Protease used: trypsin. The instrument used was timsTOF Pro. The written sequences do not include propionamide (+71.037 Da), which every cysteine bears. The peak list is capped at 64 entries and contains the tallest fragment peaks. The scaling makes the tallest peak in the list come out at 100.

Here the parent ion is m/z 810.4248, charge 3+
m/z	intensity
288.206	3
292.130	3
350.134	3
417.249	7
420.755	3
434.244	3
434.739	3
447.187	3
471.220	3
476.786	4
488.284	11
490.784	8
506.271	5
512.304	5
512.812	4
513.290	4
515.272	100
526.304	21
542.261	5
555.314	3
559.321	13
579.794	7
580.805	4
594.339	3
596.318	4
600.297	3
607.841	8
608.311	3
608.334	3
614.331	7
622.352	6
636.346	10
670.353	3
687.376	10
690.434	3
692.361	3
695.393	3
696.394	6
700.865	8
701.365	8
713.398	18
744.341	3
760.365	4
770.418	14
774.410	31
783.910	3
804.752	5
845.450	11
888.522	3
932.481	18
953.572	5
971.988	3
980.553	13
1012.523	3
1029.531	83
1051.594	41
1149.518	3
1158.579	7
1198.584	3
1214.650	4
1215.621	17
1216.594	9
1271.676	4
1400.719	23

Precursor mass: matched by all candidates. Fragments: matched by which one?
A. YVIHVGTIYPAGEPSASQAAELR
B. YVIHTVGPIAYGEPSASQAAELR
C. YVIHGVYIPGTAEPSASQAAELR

Candidate B, YVIHTVGPIAYGEPSASQAAELR. Looking at matched b and y ions, we get 21 for A, 28 for B and 17 for C.

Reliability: almost certain
Interpreted peaks: 288.206 -> y2, 292.130 -> int AYG, 350.134 -> int YGE, 417.249 -> y3, 434.244 -> b8++, 447.187 -> int YGEP, 471.220 -> int PSASQ, 488.284 -> y4, 490.784 -> b9++, 506.271 -> y10-H2O++, 513.290 -> b4, 515.272 -> y10++, 526.304 -> b10++, 542.261 -> int PSASQA, 559.321 -> y5, 579.794 -> y11++, 596.318 -> b5-H2O, 607.841 -> b11++, 608.311 -> y12++, 614.331 -> b5, 636.346 -> b12++, 670.353 -> y6-NH3, 687.376 -> y6, 695.393 -> b6-H2O, 700.865 -> b13++, 701.365 -> b13++ iso1, 713.398 -> b6, 770.418 -> b7, 774.410 -> y7, 783.910 -> b15-H2O++, 804.752 -> prec-NH3+++, 845.450 -> y8, 932.481 -> y9, 980.553 -> b9, 1012.523 -> y10-NH3, 1029.531 -> y10, 1051.594 -> b10, 1158.579 -> y11, 1198.584 -> y12-NH3, 1214.650 -> b11, 1271.676 -> b12, 1400.719 -> b13